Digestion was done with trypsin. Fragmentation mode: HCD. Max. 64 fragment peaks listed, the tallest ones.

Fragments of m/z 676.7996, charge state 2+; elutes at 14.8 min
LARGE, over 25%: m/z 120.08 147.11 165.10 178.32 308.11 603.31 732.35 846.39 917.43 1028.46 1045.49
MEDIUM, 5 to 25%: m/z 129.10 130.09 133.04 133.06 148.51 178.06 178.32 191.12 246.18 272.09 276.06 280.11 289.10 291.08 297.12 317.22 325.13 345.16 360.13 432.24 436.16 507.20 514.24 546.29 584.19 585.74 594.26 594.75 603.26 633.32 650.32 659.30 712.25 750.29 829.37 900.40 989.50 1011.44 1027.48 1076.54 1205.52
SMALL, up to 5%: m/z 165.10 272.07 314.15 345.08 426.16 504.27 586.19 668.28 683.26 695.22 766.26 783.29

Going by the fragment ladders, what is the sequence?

A neutral mass of 1351.585 Da follows from the precursor at m/z 676.7996 with charge 2+.

The y-ion series, read from the C-terminus, with a start of 19.018 (water plus a proton):
y1 147.11: +128.09 = K
y2 246.18: +99.07 = V
y3 317.22: +71.04 = A
y4 432.24: +115.02 = D
y5 546.29: +114.05 = N
y6 603.31: +57.02 = G
y7 732.35: +129.04 = E
y8 846.39: +114.04 = N
y9 917.43: +71.04 = A
y10 1045.49: +128.06 = Q
y11 1205.52: +160.03 = C(+57.02)
Taking the last y ion from MH+ leaves 147.07 = F

Beginning at a proton (1.007), read the b ions from the N-terminus:
b2 308.11: +307.10 = perhaps C(+57.02) + F (order unknown)
b3 436.16: +128.05 = Q
b4 507.20: +71.04 = A
b6 750.29: +243.09 = perhaps D + Q, or E + N, or G + W (order unknown)

The peptide FC(cam)QANEGNDAVK is the match, with a theoretical mass of 1351.583 Da.

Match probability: 0.99
Fragment ions: y1 = 147.11, y2 = 246.18, y3 = 317.22, y4 = 432.24, y5 = 546.29, y6 = 603.31, y7 = 732.35, y8 = 846.39, y9 = 917.43, y10 = 1045.49, y11 = 1205.52, y11++ = 603.26, b2 = 308.11, b3 = 436.16, b4 = 507.20, b6 = 750.29, y1-H2O = 129.10, y1-NH3 = 130.09, y8-NH3 = 829.37, y9-NH3 = 900.40, y10-H2O = 1027.48, y10-NH3 = 1028.46, y10-H2O++ = 514.24, y11-H2O++ = 594.26, y11-NH3++ = 594.75, a2 = 280.11, prec-NH3++ = 668.28, int. C(cam)Q = 289.10, int. QAN = 314.15, int. C(cam)QA = 360.13, imm F = 120.08, imm C(cam) = 133.04